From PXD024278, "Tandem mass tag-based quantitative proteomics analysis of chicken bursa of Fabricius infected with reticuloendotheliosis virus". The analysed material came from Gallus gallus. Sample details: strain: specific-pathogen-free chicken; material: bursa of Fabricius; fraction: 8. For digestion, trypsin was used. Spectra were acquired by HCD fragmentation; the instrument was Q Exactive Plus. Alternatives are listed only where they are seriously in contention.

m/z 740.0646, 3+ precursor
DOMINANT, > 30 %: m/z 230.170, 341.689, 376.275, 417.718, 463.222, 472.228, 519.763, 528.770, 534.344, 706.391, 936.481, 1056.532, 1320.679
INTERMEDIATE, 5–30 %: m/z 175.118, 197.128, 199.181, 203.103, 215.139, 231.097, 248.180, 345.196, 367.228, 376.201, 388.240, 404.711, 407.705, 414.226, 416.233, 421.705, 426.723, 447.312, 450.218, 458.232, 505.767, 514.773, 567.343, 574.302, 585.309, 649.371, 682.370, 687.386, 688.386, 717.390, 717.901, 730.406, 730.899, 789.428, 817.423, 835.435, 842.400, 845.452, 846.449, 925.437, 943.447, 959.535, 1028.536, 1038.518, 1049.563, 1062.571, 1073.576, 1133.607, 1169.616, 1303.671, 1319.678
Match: [TMT6plex]-HSLDC[Carbamidomethyl]TLILTEGDSAK[TMT6plex] - firm, 99%
Molecular formula: C89[13C]8H162N22[15N]2O32S | Calculated mass: 2217.1717 Da | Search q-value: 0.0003 | From protein: DNA topoisomerase 2-beta (TOP2B, O42131) | Position in protein: 477-492 | Organism: Gallus gallus | Neutral mass: 2217.172 Da | Order not fixed by the main ion series: S2-L3
Labelled peaks: TL-H2O internal at 197.128, TE-CO internal at 203.103, TL internal at 215.139, tag ion at 230.170, TE internal at 231.097, b(4)++ at 341.689, b(1) at 367.228, y(1) at 376.275, b(5)++ at 421.705, y(2) at 447.312, b(6)-H2O++ at 463.222, b(6)++ at 472.228, b(7)-H2O++ at 519.763, b(7)++ at 528.770, y(3) at 534.344, b(3) at 567.343, b(8)++ at 585.309, y(4) at 649.371, b(4) at 682.370, y(5)-H2O at 688.386, y(5) at 706.391, y(6)-H2O at 817.423, y(6) at 835.435, b(5) at 842.400, b(6)-H2O at 925.437, y(7) at 936.481, b(6) at 943.447, a(7) at 1028.536, b(7)-H2O at 1038.518, y(8) at 1049.563, b(7) at 1056.532, b(8) at 1169.616